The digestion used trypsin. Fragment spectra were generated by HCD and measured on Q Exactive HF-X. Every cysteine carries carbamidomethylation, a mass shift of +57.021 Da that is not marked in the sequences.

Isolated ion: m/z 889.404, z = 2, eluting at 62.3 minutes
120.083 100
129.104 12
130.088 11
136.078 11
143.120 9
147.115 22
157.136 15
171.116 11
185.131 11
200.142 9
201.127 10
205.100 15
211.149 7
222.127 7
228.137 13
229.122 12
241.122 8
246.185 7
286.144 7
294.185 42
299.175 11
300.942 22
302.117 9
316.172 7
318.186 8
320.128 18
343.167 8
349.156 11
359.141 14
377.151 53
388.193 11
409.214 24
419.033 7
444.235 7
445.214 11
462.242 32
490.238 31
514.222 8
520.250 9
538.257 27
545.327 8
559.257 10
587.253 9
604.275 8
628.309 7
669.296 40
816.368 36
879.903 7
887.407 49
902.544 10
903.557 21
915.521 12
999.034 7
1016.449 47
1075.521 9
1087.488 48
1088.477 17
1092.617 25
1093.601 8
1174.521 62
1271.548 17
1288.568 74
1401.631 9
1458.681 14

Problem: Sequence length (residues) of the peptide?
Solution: Peptide length = 16 residues.

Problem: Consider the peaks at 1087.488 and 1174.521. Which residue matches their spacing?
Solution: Taking the difference yields 87.033, in agreement with serine (S), residue mass 87.032.

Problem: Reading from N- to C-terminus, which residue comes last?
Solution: Lysine, written K.

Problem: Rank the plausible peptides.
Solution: GDFGLNSAEAFMEDFK
Chance of being right: 99%

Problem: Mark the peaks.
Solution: 120.083 (immonium F); 129.104 (y1-H2O); 130.088 (y1-NH3); 143.120 (int(GL-CO)); 147.115 (y1); 171.116 (int(GL)); 200.142 (int(LN-CO)); 205.100 (int(FG)); 228.137 (int(LN)); 294.185 (y2); 302.117 (b3-H2O); 318.186 (int(FGL)); 320.128 (b3); 349.156 (a4); 359.141 (b4-H2O); 377.151 (b4); 409.214 (y3); 462.242 (a5); 490.238 (b5); 520.250 (y4-H2O); 538.257 (y4); 587.253 (b6-NH3); 604.275 (b6); 669.296 (y5); 816.368 (y6); 887.407 (y7); 1016.449 (y8); 1087.488 (y9); 1174.521 (y10); 1271.548 (y11-NH3); 1288.568 (y11); 1458.681 (y13)

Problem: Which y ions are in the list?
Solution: y1, y2, y3, y4, y5, y6, y7, y8, y9, y10, y11 and y13.

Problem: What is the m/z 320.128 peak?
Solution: The peak at m/z 320.128 comes from b3, that is, the first 3 residues (GDF), charge 1+.